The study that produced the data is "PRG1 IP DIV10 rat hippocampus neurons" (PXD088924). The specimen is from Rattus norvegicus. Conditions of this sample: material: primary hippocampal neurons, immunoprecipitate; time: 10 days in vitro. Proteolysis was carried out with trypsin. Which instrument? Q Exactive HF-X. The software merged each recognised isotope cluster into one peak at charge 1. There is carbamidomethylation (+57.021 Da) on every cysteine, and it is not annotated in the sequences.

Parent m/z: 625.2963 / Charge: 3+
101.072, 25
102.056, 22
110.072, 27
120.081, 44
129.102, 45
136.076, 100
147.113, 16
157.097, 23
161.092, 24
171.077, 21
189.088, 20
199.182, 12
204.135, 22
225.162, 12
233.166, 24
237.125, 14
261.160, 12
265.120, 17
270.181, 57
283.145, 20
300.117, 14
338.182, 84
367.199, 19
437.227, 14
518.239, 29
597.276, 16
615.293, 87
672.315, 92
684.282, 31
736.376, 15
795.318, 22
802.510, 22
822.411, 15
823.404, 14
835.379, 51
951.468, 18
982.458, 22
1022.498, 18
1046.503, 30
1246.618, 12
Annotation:
ion	m/z
immonium Q	101.072
immonium E	102.056
immonium H	110.072
immonium F	120.081
immonium Y	136.076
a2	161.092
b2-H2O	171.077
b2	189.088
b3-H2O	300.117
y2	338.182
y6	822.411
y8	1046.503
y10	1246.618
Call: TSEYFSLSHQQLDYR (0.90)
PTMs: none; Elemental formula: C83H120N22O28; Calculated monoisotopic mass: 1872.8642 Da; Precursor error: +1.5 ppm; Bonds covered: 5 of 14; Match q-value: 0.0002; Protein's organism: Rattus norvegicus; Observed mass: 1872.867 Da